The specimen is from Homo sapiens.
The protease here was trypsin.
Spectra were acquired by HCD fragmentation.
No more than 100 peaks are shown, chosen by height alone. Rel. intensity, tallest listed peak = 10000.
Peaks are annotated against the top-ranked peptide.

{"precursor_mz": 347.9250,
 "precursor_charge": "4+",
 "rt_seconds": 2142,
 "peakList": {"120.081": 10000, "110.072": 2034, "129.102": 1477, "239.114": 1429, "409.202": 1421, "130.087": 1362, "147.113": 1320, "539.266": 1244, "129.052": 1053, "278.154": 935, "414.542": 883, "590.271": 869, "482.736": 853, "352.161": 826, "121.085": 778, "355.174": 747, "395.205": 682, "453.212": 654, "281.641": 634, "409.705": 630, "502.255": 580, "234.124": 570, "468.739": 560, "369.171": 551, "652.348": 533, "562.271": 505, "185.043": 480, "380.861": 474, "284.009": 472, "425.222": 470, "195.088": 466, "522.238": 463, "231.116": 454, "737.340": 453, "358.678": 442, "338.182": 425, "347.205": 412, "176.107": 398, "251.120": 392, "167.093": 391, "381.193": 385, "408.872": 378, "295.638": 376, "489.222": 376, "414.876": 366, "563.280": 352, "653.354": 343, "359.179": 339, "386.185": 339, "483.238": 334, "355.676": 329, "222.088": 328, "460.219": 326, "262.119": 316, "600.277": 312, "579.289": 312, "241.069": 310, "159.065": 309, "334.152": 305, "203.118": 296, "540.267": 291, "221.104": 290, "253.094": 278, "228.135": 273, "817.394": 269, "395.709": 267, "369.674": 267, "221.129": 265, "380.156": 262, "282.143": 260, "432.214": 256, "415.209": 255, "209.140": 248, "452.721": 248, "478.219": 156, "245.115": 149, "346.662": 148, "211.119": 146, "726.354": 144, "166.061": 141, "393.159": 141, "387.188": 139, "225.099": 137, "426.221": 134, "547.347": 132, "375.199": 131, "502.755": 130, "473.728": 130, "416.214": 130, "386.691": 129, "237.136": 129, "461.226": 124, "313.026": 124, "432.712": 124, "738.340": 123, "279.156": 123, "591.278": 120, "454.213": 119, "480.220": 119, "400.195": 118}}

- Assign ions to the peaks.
  147.113 -> y1, 278.154 -> y2, 425.222 -> y3, 539.266 -> y4, 652.348 -> y5, 395.205 -> y6++, 452.721 -> y7++, 502.255 -> y8++, 380.861 -> y9+++, 414.542 -> y10+++, 386.185 -> b3, 600.277 -> b5, 737.340 -> b6, 369.171 -> b6++, 482.736 -> b8++, 129.102 -> y1-H2O, 130.087 -> y1-NH3, 522.238 -> y4-NH3, 386.691 -> y6-NH3++, 562.271 -> y9-NH3++, 231.116 -> b2-H2O, 234.124 -> b4-H2O++, 473.728 -> b8-H2O++, 221.129 -> a2, 209.140 -> HV-CO internal, 211.119 -> TH-CO internal, 221.104 -> TH-H2O internal, 225.099 -> DH-CO internal, 228.135 -> IN internal, 237.136 -> HV internal, 239.114 -> TH internal, 253.094 -> DH internal, 262.119 -> NF internal, 338.182 -> THV internal, 352.161 -> HVD internal, 393.159 -> NFM internal, 453.212 -> THVD internal, 480.220 -> DHIN internal, 489.222 -> HVDH internal, 110.072 -> H immonium, 120.081 -> F immonium, 121.085 -> F immonium M+1, 279.156 -> y2 M+1, 369.674 -> b6++ M+1, 381.193 -> y9+++ M+1, 387.188 -> b3 M+1, 395.709 -> y6++ M+1, 414.876 -> y10+++ M+1, 415.209 -> y10+++ M+2, 454.213 -> THVD internal M+1, 483.238 -> b8++ M+1, 502.755 -> y8++ M+1, 540.267 -> y4 M+1, 653.354 -> y5 M+1, 738.340 -> b6 M+1

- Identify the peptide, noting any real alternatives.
  FTHVDHINFMK (confident, 99%)

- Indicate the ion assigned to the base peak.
  The peak at m/z 120.081 belongs to F immonium, i.e. the immonium ion of phenylalanine.

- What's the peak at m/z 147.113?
  That's y1 at m/z 147.113, in other words the last residue (K), charge 1+.

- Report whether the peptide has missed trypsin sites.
  No, none.

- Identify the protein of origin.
  FAST kinase domain-containing protein 5, mitochondrial (FASTKD5, Q7L8L6), residues 365 to 375.